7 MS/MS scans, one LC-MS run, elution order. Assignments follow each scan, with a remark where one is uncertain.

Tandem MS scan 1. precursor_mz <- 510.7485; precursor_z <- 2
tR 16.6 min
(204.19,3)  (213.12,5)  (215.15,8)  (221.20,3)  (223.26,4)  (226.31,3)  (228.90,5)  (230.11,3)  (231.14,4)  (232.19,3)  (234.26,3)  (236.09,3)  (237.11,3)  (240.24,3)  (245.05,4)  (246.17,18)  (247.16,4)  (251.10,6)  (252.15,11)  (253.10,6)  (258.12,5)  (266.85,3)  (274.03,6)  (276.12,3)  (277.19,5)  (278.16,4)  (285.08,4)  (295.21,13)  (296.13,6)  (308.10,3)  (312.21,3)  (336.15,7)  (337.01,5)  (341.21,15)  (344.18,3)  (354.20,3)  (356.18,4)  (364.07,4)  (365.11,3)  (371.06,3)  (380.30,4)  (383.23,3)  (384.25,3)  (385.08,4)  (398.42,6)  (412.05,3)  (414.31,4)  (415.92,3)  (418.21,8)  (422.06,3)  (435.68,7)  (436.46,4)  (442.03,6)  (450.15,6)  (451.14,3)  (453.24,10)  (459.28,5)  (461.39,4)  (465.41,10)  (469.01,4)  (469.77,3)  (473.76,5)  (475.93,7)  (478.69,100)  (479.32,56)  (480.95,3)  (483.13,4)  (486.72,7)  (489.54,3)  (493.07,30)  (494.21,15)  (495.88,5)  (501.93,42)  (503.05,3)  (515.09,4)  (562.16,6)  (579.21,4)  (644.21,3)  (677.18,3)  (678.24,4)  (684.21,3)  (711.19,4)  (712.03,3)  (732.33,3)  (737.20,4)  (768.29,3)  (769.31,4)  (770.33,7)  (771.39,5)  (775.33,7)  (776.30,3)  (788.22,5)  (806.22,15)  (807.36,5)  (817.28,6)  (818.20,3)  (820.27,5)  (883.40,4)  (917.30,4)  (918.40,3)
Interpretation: unknown

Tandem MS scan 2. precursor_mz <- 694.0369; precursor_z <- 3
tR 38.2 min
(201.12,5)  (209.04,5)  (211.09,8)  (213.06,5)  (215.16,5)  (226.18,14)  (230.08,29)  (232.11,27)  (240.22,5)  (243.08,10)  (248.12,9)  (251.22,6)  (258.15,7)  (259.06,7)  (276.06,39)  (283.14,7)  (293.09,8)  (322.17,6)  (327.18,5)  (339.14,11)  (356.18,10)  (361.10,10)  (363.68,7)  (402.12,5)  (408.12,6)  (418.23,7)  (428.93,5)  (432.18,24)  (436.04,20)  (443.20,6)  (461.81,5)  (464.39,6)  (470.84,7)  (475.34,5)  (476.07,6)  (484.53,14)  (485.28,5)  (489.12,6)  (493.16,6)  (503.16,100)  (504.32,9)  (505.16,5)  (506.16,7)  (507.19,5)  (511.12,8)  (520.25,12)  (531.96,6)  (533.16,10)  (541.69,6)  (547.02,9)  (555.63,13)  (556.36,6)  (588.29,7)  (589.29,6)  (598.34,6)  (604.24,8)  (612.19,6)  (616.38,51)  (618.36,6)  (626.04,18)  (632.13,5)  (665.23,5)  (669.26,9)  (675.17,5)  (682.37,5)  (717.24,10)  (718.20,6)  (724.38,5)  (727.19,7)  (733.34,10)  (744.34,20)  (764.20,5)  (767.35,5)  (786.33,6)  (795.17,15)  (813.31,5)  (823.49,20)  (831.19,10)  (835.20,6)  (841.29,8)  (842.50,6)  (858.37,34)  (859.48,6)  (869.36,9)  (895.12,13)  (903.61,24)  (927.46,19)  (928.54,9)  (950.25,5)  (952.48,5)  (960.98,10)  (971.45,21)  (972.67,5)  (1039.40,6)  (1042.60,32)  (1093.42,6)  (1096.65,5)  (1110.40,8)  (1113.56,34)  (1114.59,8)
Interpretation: DAPIKEIEEKPLEVAQDR
P(correct): 0.75
Labelled peaks:
y3 418.23
y4 489.12
y5 588.29
b11 2+ 626.04
y6 717.24
b7 767.35
y8 927.46
y8 isotope 928.54

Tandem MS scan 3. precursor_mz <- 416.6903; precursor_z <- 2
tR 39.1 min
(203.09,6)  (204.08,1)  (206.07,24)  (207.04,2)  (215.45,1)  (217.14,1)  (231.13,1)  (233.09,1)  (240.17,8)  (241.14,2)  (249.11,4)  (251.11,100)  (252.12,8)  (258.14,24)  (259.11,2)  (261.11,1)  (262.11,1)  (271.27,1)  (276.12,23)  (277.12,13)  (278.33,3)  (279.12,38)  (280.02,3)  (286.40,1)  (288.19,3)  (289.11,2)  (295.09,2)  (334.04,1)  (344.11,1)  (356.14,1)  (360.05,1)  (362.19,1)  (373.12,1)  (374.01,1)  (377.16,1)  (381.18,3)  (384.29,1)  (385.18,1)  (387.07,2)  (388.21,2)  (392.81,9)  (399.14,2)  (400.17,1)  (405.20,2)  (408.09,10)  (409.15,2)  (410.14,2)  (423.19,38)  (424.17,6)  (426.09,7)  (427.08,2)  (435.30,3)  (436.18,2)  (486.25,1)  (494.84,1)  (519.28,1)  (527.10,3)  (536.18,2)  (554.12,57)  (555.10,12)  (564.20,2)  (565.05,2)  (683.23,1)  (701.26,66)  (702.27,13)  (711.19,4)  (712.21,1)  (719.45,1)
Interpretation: no reliable match

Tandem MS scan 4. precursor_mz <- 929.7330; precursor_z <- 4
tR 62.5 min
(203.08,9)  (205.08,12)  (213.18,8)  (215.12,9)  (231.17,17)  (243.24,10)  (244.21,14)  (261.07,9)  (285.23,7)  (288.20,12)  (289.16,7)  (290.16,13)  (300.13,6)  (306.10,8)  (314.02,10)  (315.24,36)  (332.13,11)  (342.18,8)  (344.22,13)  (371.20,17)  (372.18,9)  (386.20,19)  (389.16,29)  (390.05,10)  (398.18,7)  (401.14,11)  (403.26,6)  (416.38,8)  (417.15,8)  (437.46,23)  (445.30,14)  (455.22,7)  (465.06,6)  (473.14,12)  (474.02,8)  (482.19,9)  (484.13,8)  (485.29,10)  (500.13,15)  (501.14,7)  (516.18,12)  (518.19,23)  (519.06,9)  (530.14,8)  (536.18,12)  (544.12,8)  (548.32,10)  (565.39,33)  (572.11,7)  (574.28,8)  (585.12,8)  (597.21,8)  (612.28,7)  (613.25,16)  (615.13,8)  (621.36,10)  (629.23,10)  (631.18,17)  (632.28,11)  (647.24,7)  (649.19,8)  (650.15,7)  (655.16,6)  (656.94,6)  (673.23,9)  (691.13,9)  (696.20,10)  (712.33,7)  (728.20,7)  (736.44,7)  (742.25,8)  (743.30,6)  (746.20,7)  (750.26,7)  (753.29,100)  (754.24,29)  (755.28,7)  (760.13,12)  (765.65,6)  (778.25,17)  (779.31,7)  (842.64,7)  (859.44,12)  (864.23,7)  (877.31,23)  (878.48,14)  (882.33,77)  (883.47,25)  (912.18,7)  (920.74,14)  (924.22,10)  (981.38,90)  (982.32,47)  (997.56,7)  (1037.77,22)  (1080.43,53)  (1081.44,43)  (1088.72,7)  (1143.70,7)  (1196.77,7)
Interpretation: no reliable match

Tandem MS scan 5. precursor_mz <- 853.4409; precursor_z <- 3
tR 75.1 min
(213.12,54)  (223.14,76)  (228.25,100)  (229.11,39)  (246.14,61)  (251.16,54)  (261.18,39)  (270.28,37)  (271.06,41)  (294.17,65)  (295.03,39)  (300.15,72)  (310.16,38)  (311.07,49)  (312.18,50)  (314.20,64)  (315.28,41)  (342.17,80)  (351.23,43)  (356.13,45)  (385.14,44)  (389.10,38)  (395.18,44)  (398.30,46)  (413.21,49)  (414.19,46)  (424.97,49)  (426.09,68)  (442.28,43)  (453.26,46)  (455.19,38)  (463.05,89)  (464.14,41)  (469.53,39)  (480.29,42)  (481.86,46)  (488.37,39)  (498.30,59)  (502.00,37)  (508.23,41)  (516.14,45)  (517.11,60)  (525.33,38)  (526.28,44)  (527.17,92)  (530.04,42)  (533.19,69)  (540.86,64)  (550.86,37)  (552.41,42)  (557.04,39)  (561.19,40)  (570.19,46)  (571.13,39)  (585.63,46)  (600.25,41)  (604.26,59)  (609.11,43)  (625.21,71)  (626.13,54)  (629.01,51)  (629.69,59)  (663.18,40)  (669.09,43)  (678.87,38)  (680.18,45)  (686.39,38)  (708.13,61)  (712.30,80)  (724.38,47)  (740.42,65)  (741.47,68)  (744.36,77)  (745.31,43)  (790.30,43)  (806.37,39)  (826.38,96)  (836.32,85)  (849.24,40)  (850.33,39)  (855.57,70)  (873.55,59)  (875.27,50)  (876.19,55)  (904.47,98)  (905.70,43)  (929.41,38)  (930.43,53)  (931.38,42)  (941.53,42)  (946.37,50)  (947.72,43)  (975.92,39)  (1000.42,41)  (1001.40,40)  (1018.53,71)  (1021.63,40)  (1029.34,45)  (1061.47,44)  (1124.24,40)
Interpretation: no confident match

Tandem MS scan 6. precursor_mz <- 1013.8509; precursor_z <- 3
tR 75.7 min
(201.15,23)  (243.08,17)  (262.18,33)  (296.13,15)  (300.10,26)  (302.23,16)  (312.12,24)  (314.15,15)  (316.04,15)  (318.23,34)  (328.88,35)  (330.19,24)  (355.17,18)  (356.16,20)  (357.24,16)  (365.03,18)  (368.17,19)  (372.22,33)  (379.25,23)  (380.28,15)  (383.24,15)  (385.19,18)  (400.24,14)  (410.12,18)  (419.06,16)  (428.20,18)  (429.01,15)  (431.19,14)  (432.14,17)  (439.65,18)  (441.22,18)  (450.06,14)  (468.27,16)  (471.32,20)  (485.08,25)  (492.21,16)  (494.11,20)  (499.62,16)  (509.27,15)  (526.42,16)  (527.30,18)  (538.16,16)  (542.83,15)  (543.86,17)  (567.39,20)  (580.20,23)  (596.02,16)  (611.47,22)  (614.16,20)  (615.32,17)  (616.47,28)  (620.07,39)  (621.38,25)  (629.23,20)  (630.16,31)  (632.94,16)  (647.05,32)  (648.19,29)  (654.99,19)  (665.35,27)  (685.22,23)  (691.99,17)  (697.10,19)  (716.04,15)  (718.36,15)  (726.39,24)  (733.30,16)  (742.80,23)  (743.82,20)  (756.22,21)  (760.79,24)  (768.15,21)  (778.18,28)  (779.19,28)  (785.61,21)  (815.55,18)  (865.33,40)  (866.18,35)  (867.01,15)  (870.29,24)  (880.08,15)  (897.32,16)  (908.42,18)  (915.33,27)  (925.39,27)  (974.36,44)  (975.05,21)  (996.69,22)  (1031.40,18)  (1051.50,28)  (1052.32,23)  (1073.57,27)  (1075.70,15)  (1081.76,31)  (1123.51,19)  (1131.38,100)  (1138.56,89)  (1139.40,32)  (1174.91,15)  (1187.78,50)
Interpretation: not identified

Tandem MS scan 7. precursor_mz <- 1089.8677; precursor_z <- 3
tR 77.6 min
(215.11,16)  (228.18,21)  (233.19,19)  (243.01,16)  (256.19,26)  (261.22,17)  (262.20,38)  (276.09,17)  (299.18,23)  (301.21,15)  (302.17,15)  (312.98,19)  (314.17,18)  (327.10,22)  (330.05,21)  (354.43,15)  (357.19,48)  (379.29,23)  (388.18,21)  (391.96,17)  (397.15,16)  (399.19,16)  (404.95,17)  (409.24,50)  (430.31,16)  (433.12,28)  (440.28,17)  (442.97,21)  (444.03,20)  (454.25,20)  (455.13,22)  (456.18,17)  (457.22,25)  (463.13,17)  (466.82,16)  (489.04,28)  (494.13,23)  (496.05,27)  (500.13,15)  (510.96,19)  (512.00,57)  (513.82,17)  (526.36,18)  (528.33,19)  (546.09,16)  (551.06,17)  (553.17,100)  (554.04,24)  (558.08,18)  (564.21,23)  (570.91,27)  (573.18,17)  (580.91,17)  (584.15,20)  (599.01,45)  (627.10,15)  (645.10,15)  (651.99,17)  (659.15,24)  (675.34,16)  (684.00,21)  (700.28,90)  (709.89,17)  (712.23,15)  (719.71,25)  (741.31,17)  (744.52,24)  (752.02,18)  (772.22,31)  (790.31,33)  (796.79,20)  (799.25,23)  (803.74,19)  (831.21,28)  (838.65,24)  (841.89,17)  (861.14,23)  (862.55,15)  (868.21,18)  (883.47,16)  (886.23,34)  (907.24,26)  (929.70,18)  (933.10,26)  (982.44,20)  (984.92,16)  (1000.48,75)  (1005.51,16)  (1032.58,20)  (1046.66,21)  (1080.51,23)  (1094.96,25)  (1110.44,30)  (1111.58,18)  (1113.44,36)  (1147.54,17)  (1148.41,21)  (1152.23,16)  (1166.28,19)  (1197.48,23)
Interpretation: unassigned

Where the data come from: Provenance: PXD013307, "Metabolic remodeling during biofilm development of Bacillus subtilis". Organism(s): Bacillus subtilis subsp. subtilis NCIB 3610 = ATCC 6051 = DSM 10. Conditions of this sample: strain: NCIB 3610; material: pellicle biofilm cells; time: 32 h. Proteins were cut into peptides with trypsin. How were the ions fragmented? By HCD. Fragment tolerance: 0.5 m/z.